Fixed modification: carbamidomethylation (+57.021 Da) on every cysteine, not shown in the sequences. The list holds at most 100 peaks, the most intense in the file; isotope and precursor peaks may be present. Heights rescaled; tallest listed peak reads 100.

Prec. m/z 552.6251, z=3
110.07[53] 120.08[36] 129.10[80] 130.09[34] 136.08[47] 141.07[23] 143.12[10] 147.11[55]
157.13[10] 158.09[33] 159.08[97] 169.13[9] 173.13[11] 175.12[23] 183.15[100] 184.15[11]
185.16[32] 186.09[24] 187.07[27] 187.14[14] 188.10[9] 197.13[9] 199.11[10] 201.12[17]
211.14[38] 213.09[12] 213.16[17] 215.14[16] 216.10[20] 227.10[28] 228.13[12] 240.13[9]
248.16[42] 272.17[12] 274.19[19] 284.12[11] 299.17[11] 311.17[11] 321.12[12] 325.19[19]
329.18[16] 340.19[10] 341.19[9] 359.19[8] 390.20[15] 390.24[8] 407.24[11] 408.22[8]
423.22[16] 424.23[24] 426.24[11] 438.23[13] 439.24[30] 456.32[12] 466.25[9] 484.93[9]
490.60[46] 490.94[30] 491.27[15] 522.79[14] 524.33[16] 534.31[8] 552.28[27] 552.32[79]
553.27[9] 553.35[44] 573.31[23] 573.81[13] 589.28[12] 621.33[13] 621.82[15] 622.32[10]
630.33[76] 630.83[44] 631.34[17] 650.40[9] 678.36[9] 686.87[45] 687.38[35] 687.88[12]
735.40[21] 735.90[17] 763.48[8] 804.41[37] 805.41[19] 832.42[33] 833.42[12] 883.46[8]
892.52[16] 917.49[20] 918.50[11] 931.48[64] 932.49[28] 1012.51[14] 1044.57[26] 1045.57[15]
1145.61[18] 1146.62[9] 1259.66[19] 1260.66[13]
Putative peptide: DAPLNTIVSRPDETK
Est. probability: 0.99
Alternative assignments: none found
Modified residues: none; Calculated monoisotopic mass: 1654.8526 Da; Matched intensity: 49%; Cleavages seen: 10 of 14; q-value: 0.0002; Neutral mass: 1654.853 Da
Fragment ions: {"129.10": "y_1-18", "130.09": "y_1-17", "147.11": "y_1", "159.08": "a_2", "187.07": "b_2", "248.16": "y_2", "284.12": "b_3", "311.17": "internal LNT-18", "325.19": "internal PLN", "329.18": "internal LNT", "359.19": "y_3-18", "426.24": "internal PLNT", "466.25": "y_8^2+", "490.60": "y_13^3+", "490.94": "y_13^3+ isotope", "491.27": "y_13^3+ 2nd isotope", "522.79": "y_9^2+", "573.31": "y_10^2+", "573.81": "y_10^2+ isotope", "589.28": "y_5", "621.33": "y_11-18^2+", "621.82": "y_11-17^2+", "622.32": "y_11-17^2+ isotope", "630.33": "y_11^2+", "630.83": "y_11^2+ isotope", "631.34": "y_11^2+ 2nd isotope", "678.36": "y_12-17^2+", "686.87": "y_12^2+", "687.38": "y_12^2+ isotope", "687.88": "y_12^2+ 2nd isotope", "735.40": "y_13^2+", "735.90": "y_13^2+ isotope", "832.42": "y_7", "833.42": "y_7 isotope", "931.48": "y_8", "932.49": "y_8 isotope", "1044.57": "y_9", "1045.57": "y_9 isotope", "1145.61": "y_10", "1146.62": "y_10 isotope", "1259.66": "y_11", "1260.66": "y_11 isotope"}
Probably co-isolated: NALGELDGVSK, 2+, precursor 551.79. Ions: b_2 186.09, b_3 299.17, y_4 390.24, y_8 804.41, y_9 917.49

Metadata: The peptides result from digestion with trypsin. Instrument: Orbitrap Exploris 480; fragmentation: HCD.